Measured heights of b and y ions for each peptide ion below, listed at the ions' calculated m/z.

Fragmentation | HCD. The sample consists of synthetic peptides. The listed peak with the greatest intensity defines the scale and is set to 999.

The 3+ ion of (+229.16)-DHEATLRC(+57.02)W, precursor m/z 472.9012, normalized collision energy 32
<peaks>
- 205.097 | 80 [y1]
- 241.632 | 450 [b2^2]
- 306.153 | 679 [b3^2]
- 341.672 | 250 [b4^2]
- 345.197 | 400 [b1]
- 365.128 | 70 [y2]
- 392.195 | 30 [b5^2]
- 482.256 | 999 [b2]
- 521.229 | 180 [y3]
- 526.788 | 50 [b7^2]
- 606.803 | 30 [b8^2]
- 611.299 | 140 [b3]
- 634.313 | 350 [y4]
- 682.336 | 30 [b4]
- 735.361 | 759 [y5]
- 806.398 | 749 [y6]
- 935.440 | 190 [y7]
</peaks>

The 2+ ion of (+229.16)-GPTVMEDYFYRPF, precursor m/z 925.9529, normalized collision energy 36
<peaks>
- 166.086 | 20 [y1]
- 263.139 | 669 [y2]
- 287.192 | 569 [b1]
- 384.244 | 40 [b2]
- 419.240 | 110 [y3]
- 485.292 | 290 [b3]
- 582.303 | 90 [y4]
- 584.361 | 500 [b4]
- 715.401 | 230 [b5]
- 729.372 | 80 [y5]
- 794.887 | 280 [b11^2]
- 844.444 | 210 [b6]
- 892.435 | 929 [y6]
- 959.471 | 999 [b7]
- 1007.462 | 160 [y7]
- 1122.534 | 270 [b8]
- 1136.505 | 60 [y8]
- 1267.545 | 120 [y9]
- 1269.602 | 180 [b9]
- 1366.614 | 50 [y10]
- 1432.666 | 80 [b10]
- 1467.661 | 30 [y11]
- 1564.714 | 60 [y12]
</peaks>

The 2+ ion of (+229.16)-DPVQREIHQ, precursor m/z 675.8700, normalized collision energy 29
<peaks>
- 147.076 | 180 [y1]
- 284.135 | 200 [y2]
- 345.197 | 999 [b1]
- 397.219 | 40 [y3]
- 413.243 | 20 [b5^2]
- 442.250 | 10 [b2]
- 477.764 | 70 [b6^2]
- 503.775 | 100 [y8^2]
- 534.306 | 90 [b7^2]
- 541.318 | 40 [b3]
- 602.835 | 939 [b8^2]
- 669.377 | 50 [b4]
- 682.363 | 20 [y5]
- 825.478 | 20 [b5]
- 909.490 | 20 [y7]
- 954.521 | 20 [b6]
- 1006.543 | 609 [y8]
- 1067.605 | 50 [b7]
</peaks>

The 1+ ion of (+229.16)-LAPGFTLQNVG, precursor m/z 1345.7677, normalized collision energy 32
<peaks>
- 343.254 | 509 [b1]
- 414.291 | 999 [b2]
- 568.366 | 110 [b4]
- 715.434 | 300 [b5]
- 816.482 | 480 [b6]
- 929.566 | 400 [b7]
- 932.484 | 360 [y9]
- 1003.521 | 120 [y10]
- 1057.624 | 450 [b8]
- 1171.667 | 569 [b9]
- 1270.736 | 290 [b10]
</peaks>

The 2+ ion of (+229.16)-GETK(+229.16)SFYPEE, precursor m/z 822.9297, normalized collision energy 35
<peaks>
- 277.103 | 40 [y2]
- 287.192 | 60 [b1]
- 374.156 | 420 [y3]
- 416.234 | 100 [b2]
- 481.290 | 230 [b5^2]
- 517.282 | 40 [b3]
- 537.219 | 80 [y4]
- 554.824 | 829 [b6^2]
- 636.355 | 999 [b7^2]
- 684.882 | 60 [b8^2]
- 749.403 | 220 [b9^2]
- 874.540 | 60 [b4]
- 961.572 | 90 [b5]
- 1108.640 | 130 [b6]
- 1229.625 | 30 [y8]
- 1271.704 | 100 [b7]
</peaks>

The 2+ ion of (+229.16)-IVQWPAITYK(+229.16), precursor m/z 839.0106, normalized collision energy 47
<peaks>
- 343.254 | 999 [b1]
- 376.276 | 250 [y1]
- 442.323 | 579 [b2]
- 539.339 | 140 [y2]
- 570.381 | 390 [b3]
- 640.387 | 130 [y3]
- 753.471 | 30 [y4]
- 756.461 | 50 [b4]
- 824.508 | 20 [y5]
- 921.561 | 50 [y6]
- 924.550 | 10 [b6]
</peaks>

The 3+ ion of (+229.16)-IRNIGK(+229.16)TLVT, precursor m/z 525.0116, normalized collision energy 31
<peaks>
- 120.066 | 363 [y1]
- 219.134 | 227 [y2]
- 250.181 | 272 [b2^2]
- 307.203 | 363 [b3^2]
- 343.254 | 91 [b1]
- 363.745 | 91 [b4^2]
- 392.256 | 45 [b5^2]
- 570.885 | 136 [b6^2]
- 613.398 | 727 [b3]
- 615.890 | 136 [y9^2]
- 621.408 | 363 [b7^2]
- 677.950 | 999 [b8^2]
- 727.485 | 363 [b9^2]
- 783.504 | 45 [b5]
- 847.545 | 182 [y6]
- 960.629 | 91 [y7]
- 1074.672 | 91 [y8]
</peaks>

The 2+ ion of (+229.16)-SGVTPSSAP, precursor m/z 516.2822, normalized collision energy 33
<peaks>
- 116.071 | 689 [y1]
- 187.108 | 130 [y2]
- 317.202 | 20 [b1]
- 374.224 | 30 [b2]
- 473.292 | 290 [b3]
- 574.340 | 999 [b4]
- 758.425 | 100 [b6]
- 845.457 | 250 [b7]
- 916.494 | 190 [b8]
</peaks>

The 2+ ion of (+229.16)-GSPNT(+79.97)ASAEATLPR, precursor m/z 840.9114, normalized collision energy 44
<peaks>
- 175.119 | 909 [y1]
- 272.172 | 719 [y2]
- 287.192 | 879 [b1]
- 374.224 | 999 [b2]
- 385.256 | 240 [y3]
- 486.303 | 130 [y4]
- 557.341 | 739 [y5]
- 585.319 | 509 [b4]
- 686.383 | 240 [y6]
- 757.420 | 270 [y7]
- 844.452 | 280 [y8]
- 915.489 | 390 [y9]
</peaks>

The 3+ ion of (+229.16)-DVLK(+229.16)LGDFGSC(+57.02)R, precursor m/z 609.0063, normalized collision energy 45
<peaks>
- 175.119 | 450 [y1]
- 335.150 | 90 [y2]
- 345.197 | 959 [b1]
- 422.182 | 40 [y3]
- 444.266 | 480 [b2]
- 457.807 | 230 [b4^2]
- 479.203 | 120 [y4]
- 514.349 | 50 [b5^2]
- 542.860 | 60 [b6^2]
- 557.350 | 330 [b3]
- 600.374 | 490 [b7^2]
- 626.271 | 999 [y5]
- 634.835 | 20 [y9^2]
- 673.908 | 30 [b8^2]
- 691.377 | 30 [y10^2]
- 702.419 | 50 [b9^2]
- 740.911 | 30 [y11^2]
- 741.298 | 40 [y6]
- 798.320 | 150 [y7]
- 825.950 | 20 [b11^2]
- 911.404 | 140 [y8]
</peaks>